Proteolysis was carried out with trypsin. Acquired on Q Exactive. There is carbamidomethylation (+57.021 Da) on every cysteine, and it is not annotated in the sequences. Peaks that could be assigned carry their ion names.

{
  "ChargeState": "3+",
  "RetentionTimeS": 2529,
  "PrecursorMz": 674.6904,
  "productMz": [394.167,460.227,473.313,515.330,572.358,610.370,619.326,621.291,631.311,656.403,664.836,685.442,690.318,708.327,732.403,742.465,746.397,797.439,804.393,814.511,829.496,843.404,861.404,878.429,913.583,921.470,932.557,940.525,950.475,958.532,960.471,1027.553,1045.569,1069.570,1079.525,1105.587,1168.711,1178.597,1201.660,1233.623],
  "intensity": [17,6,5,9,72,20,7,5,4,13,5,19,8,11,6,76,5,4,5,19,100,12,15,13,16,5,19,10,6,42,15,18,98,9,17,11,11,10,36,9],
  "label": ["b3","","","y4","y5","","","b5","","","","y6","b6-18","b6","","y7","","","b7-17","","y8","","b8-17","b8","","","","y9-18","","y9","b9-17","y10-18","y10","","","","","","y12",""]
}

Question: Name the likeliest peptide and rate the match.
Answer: TEYLNSLGVSESGLGNLIR, probability 99%

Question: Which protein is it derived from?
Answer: Obg-like ATPase 1 (ENGD-2, F4I3J0), residues 311 to 329 (not unique: other genes encoding it, 1).

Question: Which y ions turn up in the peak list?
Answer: y4, y5, y6, y7, y8, y9, y10 and y12.